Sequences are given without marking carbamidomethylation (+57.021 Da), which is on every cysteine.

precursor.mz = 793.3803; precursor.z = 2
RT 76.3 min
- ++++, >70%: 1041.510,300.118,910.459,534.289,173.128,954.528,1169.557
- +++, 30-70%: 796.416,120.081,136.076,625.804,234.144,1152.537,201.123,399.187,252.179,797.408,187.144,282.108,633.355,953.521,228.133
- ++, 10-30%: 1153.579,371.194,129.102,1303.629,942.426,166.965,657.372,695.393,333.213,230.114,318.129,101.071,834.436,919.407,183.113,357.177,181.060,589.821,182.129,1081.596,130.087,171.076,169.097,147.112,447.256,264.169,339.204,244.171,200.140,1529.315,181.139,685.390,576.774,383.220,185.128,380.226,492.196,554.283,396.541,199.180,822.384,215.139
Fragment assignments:
101.071: imm. Q
129.102: y(1)-H2O
130.087: y(1)-NH3
136.076: imm. Y
147.112: y(1)
173.128: internal TV-CO
183.113: internal TV-H2O
200.140: internal VQ-CO
201.123: internal TV
228.133: internal VQ
234.144: y(2)
300.118: b(3)-H2O
318.129: b(3)
333.213: y(3)
399.187: b(4)-H2O
447.256: y(4)
534.289: y(5)
576.774: y(10)-NH3²⁺
625.804: y(11)-H2O²⁺
633.355: y(6)
796.416: y(7)
910.459: y(8)
1041.510: y(9)
1152.537: y(10)-NH3
1169.557: y(10)
Call: ESTVQMNYVSNVSK
Chance of being right: 99%
Could also be: none
Calculated mass: 1584.7454 Da
From protein: Tyrosine-protein kinase Fer (FER, P16591)
Position in protein: 56-69
Neutral mass: 1584.746 Da

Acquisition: Organism(s): Homo sapiens. Conditions of this sample: material: cultured cells; method: SILAC triplex (light, medium, heavy), Q Exactive HCD DDA; mixed cell types: embryonic stem cells, embryonic stem cell-derived MSC, bone marrow-derived MSC; extract: cytosolic protein fraction; fraction: 5. The digesting enzyme was trypsin. Ion dissociation was performed by HCD.